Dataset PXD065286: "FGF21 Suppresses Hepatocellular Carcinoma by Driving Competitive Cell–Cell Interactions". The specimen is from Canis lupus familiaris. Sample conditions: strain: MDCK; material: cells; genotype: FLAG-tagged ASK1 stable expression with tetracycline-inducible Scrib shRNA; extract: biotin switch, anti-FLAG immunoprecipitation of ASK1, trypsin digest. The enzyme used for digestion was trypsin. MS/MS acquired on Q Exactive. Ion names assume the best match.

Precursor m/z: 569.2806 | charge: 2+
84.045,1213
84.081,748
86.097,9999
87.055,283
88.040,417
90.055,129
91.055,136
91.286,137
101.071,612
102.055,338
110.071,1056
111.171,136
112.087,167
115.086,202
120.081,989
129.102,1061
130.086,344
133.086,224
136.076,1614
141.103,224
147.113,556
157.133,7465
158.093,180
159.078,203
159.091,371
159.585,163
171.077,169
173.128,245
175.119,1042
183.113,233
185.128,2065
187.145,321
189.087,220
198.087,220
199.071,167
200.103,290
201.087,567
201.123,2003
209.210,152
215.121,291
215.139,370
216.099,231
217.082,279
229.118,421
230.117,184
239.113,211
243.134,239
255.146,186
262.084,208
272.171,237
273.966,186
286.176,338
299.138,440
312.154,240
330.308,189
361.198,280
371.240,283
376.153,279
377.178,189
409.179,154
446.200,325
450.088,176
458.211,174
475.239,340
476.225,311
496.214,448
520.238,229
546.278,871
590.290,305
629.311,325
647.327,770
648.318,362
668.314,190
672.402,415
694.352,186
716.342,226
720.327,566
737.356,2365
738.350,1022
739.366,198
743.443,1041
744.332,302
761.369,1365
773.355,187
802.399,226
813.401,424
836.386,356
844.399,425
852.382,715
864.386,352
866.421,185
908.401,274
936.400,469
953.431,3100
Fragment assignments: 90.06 [y1 +A], 590.29 [y5], 737.36 [y6 +F], 852.38 [y7 +D], 953.43 [y8 +T], 185.13 [b2 +AI], 286.18 [b3 +T], 200.10 [y2-H2O], 201.09 [y2-NH3], 720.33 [y6-NH3], 936.40 [y8-NH3], 157.13 [a2], 187.15 [int IT-CO], 189.09 [int TD-CO], 199.07 [int TD-H2O], 215.14 [int IT], 217.08 [int TD], 84.05 [imm(Q-NH3)], 86.10 [imm(L/I)], 88.04 [imm(D)], 101.07 [imm(Q)], 112.09 [imm(R-NH3)], 120.08 [imm(F)]
Putative peptide: AITDFRDTQA, firm, 98%
Molecular formula: C48H76N14O18
Mass error: +0.4 ppm
Backbone bonds with an ion: 5 of 9
Protein match: mitogen-activated protein kinase kinase kinase (MAP3K5, A0A8C0RVK6)
Residues whose order the peaks leave open: A1-I2, R6-Q9